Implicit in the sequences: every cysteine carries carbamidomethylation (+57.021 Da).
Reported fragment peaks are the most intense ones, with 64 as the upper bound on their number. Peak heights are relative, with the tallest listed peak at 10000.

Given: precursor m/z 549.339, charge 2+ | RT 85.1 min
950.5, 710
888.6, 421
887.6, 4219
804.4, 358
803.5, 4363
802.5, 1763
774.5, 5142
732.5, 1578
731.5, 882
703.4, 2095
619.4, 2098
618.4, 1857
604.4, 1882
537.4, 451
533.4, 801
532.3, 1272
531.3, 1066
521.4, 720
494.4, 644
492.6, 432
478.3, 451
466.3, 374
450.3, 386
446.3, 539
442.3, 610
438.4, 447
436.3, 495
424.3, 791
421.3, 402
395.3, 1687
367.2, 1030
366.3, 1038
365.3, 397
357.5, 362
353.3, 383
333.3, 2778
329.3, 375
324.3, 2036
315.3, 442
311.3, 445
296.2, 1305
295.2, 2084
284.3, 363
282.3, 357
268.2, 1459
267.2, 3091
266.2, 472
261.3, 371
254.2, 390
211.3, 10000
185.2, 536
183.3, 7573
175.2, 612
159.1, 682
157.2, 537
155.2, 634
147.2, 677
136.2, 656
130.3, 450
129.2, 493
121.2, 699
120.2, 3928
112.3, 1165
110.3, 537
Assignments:
211.3: b2
183.3: a2
774.5: y7
887.6: y8
333.3: y2
703.4: y6
324.3: b3
604.4: y5
395.3: b4
112.3: a1
533.4: y4
159.1: imm. W
147.2: y1
494.4: b5
446.3: y3
129.2: y1-18
537.4: a6
315.3: y2-18
888.6: y8 13C
466.3: a5
Assignment: (+26.02)-LAIAVASIWK - 0.80
Neutral mass: 1096.663 Da

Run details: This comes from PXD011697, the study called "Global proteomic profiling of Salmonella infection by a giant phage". The sample was taken from Salmonella phage SPN3US. The sample: material: cells; medium: M9CA medium with glucose. Digest: trypsin. Instrument | Orbitrap Fusion Lumos. Fragment masses are of low resolution, good to about 0.5 m/z.